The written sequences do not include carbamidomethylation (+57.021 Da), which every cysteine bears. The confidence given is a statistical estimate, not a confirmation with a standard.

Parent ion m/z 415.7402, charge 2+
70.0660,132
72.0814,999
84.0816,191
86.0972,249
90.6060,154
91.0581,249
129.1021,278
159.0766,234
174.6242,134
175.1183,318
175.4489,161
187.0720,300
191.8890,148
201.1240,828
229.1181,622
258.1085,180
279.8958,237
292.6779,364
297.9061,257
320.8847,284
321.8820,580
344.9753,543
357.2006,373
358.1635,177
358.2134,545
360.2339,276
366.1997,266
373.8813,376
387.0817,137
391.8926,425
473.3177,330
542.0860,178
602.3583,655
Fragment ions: imm. V at 72.0814 | a(2) at 201.1240 | y(5) at 602.3583 | b(2) at 229.1181 | y(6)-H2O^2+ at 357.2006 | y(5)-H2O^2+ at 292.6779 | y(4) at 473.3177 | y(1) at 175.1183 | y(3) at 360.2339 | y(6)^2+ at 366.1997 | imm. L/I at 86.0972 | imm. K-NH3 at 84.0816 | b(3) at 358.1635
Peptide candidates:
* VEELKGR | 99%
Modified residues: none
Monoisotopic mass: 829.4658 Da
Precursor error: +0.1 ppm
Protein match: Serine--tRNA ligase (serS, A0ABM5M3A6)
Organism: Bacillus atrophaeus
Observed mass: 829.466 Da
Order not fixed by the main ion series: K5-G6

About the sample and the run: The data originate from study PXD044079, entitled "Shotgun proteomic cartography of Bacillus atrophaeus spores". Sample species: Bacillus atrophaeus ATCC 9372. Sample details: strain: ATCC 9372; material: spores; extract: SDS-PAGE single band, trypsin digest. Digestion protease: trypsin. What were the spectra measured on? Q Exactive HF.